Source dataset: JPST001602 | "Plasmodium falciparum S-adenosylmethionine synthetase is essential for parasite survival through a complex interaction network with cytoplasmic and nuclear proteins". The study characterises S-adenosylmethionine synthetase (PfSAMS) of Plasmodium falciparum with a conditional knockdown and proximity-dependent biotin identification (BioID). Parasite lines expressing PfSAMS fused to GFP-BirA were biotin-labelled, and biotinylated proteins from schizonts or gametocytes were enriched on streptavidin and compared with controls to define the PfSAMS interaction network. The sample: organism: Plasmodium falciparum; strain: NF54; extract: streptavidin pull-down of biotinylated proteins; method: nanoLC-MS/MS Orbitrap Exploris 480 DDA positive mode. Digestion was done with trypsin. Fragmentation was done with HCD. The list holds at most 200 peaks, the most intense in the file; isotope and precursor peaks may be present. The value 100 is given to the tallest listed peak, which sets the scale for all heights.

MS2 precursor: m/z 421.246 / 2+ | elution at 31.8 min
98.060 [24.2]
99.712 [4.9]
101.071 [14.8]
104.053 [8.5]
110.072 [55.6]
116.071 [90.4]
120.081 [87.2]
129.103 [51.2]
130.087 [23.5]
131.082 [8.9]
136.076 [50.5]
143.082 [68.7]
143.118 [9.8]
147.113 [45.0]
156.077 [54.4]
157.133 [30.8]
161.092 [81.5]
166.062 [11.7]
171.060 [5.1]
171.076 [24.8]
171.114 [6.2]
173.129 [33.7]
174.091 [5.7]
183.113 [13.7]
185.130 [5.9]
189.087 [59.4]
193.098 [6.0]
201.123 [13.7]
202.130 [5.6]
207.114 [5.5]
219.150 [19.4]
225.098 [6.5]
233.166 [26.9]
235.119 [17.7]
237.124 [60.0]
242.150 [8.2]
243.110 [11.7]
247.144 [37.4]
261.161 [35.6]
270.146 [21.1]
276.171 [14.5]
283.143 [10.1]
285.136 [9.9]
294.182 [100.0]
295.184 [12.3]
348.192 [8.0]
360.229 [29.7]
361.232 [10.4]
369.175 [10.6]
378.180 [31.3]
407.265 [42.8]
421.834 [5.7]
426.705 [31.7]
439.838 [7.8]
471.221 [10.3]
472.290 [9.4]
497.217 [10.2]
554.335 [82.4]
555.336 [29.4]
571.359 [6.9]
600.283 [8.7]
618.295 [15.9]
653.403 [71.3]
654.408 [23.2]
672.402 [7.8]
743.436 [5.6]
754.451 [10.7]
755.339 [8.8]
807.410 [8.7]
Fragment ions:
147.113	y1
294.182	y2
407.265	y3
554.335	y4
653.403	y5
754.451	y6
189.087	b2
129.103	y1-H2O
130.087	y1-NH3
276.171	y2-H2O
171.076	b2-H2O
270.146	b3-H2O
161.092	a2
348.192	int(TVF)
360.229	int(VFL)
120.081	immonium F
295.184	y2 isotope
361.232	int(VFL) isotope
555.336	y4 isotope
654.408	y5 isotope
First choice: STVFLFK
How sure: 99%
Share of listed intensity explained: 46%
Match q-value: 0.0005
Order not fixed by the main ion series: none